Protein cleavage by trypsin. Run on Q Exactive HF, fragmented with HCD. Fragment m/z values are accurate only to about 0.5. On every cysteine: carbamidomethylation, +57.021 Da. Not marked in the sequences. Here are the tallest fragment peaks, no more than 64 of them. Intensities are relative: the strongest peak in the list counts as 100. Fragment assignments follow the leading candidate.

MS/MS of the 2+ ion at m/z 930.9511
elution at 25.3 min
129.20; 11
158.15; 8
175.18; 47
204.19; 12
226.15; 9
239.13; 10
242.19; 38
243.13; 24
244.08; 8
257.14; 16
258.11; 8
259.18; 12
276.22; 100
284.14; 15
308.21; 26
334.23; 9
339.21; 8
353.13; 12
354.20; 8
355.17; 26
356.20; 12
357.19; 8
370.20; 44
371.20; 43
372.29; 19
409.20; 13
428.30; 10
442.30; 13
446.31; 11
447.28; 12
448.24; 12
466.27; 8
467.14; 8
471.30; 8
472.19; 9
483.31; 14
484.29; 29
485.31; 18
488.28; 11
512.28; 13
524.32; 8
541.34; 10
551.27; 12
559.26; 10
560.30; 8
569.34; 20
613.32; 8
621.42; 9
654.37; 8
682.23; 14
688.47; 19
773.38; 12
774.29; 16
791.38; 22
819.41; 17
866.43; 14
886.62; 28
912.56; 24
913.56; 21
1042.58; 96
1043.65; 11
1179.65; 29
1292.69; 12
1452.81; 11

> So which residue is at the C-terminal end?
Residue: arginine (R).

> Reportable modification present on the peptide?
None to report.

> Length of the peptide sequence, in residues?
It has 16 residues.

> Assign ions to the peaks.
175.18 y1 | 276.22 y2 | 488.28 y4 | 688.47 y6 | 1042.58 y9 | 1179.65 y10 | 1292.69 y11 | 308.21 b3 | 409.20 b4 | 569.34 b5 | 819.41 b7 | 158.15 y1-17 | 259.18 y2-17 | 471.30 y4-17 | 551.27 b5-18 | 541.34 a5 | 654.37 a6 | 791.38 a7 | 1452.81 y12 or b13-18 | 1043.65 y9 iso1

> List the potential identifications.
VAHTCLHPQESLPDTR (confidence 99%)

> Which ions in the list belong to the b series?
b3, b4, b5 and b7.